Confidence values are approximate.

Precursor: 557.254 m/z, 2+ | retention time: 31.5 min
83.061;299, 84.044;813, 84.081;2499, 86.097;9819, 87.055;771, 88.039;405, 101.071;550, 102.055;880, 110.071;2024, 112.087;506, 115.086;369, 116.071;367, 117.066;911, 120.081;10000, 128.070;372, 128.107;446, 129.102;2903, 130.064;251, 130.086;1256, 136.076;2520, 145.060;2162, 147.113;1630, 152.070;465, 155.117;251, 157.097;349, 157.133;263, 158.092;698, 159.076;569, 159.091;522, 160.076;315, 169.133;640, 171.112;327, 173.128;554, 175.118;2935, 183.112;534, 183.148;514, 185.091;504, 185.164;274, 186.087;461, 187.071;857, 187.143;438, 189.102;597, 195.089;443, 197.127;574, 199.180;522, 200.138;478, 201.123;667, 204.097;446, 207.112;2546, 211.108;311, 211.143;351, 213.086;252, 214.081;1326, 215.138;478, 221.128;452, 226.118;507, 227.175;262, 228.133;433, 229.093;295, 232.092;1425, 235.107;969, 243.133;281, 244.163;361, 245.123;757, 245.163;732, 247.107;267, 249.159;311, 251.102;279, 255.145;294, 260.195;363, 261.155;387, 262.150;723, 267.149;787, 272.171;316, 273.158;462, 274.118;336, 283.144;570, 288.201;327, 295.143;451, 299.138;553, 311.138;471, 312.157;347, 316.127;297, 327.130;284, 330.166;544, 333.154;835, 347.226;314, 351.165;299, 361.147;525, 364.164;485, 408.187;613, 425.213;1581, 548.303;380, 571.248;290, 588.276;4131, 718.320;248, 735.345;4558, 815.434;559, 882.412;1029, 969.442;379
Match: SGSFFYYSR (confident, 99%)
PTMs: none
Monoisotopic mass: 1112.4927 Da
Explained intensity: 40%
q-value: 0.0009
Protein: Phosphatidylinositol 4-phosphate 5-kinase MSS4 (MSS4, P38994)
Organism: Saccharomyces cerevisiae
Peaks accounted for: 112.087 -> R-NH3 immonium, 117.066 -> a2+, 120.081 -> F immonium, 136.076 -> Y immonium, 145.060 -> b2+, 158.092 -> y1-NH3+, 175.118 -> y1+, 204.097 -> a3+, 214.081 -> b3-H2O+, 232.092 -> b3+, 245.123 -> y2-NH3+, 262.150 -> y2+, 361.147 -> b4-H2O+, 408.187 -> y3-NH3+, 425.213 -> y3+, 571.248 -> y4-NH3+, 588.276 -> y4+, 718.320 -> y5-NH3+, 735.345 -> y5+, 882.412 -> y6+, 969.442 -> y7+

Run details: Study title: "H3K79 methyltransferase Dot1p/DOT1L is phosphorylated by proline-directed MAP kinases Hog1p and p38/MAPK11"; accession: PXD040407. Biological source: Saccharomyces cerevisiae. The study maps sites on the H3K79 methyltransferase Dot1p that are phosphorylated by the MAP kinase Hog1p, using in vitro kinase assays with dead-kinase controls (Hog1p-K52R, Hog1p-D144A) to rule out co-purified kinases. This entry holds one run: Dot1p purified from a yeast hog1 slt2 double-knockout strain. Conditions of this sample: material: purified Dot1p protein (gel band). The digesting enzyme was trypsin. Tandem mass spectra were obtained on Q Exactive HF.